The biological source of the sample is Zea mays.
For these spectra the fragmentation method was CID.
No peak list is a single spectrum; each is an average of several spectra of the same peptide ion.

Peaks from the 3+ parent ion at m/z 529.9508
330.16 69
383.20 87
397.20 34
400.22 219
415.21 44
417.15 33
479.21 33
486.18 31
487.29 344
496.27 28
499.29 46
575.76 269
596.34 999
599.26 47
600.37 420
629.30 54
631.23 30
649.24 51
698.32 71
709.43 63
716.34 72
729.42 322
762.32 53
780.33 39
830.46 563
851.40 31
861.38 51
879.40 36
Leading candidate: LVDSVDSYIPVPQR, probability 99%
Modified residues: none; Molecular formula: C71H114N18O23; Residues the ladder does not order: L1-S4, V5-D6, P12-R14
Interpreted peaks: y3 = 400.22; y4 = 499.29; y5 = 596.34; y6 = 709.43; b4 = 415.21; b6 = 629.30; b7 = 716.34; b8 = 879.40; y3-NH3 = 383.20; b4-H2O = 397.20; b5-H2O = 496.27; b7-H2O = 698.32; b8-H2O = 861.38; a8 = 851.40; DSVD internal = 417.15; DSYI internal = 479.21